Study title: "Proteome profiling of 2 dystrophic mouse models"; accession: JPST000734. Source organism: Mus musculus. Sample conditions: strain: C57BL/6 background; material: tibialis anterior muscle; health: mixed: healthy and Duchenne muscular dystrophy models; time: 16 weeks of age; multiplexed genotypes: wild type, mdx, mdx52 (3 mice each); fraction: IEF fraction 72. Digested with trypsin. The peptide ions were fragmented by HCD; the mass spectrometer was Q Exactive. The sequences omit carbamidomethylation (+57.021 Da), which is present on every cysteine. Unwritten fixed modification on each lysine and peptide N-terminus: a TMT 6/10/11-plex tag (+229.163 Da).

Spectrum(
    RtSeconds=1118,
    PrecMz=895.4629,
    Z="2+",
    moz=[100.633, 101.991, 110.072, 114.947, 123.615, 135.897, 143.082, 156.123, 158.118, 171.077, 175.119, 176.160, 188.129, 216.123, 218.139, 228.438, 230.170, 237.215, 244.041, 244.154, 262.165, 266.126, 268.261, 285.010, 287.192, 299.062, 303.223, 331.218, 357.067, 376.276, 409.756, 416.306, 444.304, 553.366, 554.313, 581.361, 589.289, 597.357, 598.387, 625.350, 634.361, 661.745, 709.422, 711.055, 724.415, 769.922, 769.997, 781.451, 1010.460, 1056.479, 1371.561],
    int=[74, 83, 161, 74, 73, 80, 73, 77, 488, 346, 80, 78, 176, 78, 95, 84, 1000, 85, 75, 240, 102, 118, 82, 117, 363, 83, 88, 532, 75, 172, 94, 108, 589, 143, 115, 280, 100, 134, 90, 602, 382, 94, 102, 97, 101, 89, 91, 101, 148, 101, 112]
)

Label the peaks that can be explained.
376.28: y1, 634.36: y3, 1010.46: y6, 331.22: b1, 444.30: b2, 581.36: b3, 709.42: b4, 303.22: a1, 416.31: a2, 553.37: a3, 110.07: Imm-H, 230.17: whole tag

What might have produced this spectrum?
TLHQACTDEEK [almost certain]

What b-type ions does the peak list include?
b1, b2, b3 and b4.

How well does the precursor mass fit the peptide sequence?
Error +1.7 ppm vs. calculated m/z 895.4614.

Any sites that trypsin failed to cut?
Zero missed sites.